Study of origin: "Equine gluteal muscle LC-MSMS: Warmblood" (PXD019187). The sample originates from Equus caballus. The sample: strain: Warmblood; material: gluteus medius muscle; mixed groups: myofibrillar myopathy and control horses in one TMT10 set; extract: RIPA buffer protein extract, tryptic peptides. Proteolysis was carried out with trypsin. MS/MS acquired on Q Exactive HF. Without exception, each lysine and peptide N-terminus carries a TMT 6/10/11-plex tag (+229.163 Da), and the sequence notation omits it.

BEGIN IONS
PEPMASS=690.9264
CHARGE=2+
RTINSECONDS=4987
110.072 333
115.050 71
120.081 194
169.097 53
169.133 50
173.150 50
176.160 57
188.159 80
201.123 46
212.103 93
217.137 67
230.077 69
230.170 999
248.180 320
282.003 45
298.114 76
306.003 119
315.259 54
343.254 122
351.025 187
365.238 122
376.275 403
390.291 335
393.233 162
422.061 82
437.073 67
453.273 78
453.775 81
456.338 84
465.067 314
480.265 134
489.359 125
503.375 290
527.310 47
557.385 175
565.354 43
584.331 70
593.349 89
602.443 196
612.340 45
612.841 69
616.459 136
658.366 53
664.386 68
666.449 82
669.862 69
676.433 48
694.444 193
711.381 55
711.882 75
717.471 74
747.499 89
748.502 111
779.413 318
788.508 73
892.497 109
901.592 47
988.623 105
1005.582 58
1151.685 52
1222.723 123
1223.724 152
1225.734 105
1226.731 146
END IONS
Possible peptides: {"YSLADLLK": 0.99}
Formula: C59[13C]8H111N11[15N]2O17 | Monoisotopic mass: 1379.8430 Da | Mass error: -3.4 ppm | Matched intensity: 37% | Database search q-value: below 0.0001 | Source protein: Coiled-coil domain containing 13 (CCDC13, A0A3Q2I488) | Organism: Equus caballus | Order not shown by the fragments: none
Interpreted peaks: 230.170 intact tag, 376.275 y1, 779.413 b5, 602.443 y3, 393.233 b1, 480.265 b2, 489.359 y2, 365.238 a1, 892.497 b6, 988.623 y7, 593.349 b3, 717.471 y4, 788.508 y5, 664.386 b4, 1005.582 b7, 901.592 y6, 565.354 a3